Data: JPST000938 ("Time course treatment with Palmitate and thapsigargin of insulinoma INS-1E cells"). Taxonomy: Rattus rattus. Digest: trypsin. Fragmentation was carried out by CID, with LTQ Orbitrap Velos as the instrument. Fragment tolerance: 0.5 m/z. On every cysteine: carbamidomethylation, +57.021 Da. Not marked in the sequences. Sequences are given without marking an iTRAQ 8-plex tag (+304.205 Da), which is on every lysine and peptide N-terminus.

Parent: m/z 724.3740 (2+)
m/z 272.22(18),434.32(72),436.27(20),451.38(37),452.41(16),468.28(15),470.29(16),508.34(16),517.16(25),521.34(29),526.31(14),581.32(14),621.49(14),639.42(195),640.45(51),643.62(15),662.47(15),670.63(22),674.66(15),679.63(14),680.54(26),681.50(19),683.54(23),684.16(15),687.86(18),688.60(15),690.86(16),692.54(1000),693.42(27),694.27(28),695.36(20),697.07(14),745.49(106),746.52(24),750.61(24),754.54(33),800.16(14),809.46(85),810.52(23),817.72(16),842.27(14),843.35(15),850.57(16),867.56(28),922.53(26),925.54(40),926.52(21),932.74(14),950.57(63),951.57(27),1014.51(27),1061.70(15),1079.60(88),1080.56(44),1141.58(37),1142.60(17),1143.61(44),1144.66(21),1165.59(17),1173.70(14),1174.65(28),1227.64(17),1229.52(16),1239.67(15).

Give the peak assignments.
639.42: y5
809.46: b4
434.32: b1
640.45: y5+i
754.54: y6
867.56: y7
1014.51: y8
922.53: b5
810.52: b4+i

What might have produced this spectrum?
{"EM(+15.99)IDIYSTR": "almost certain"}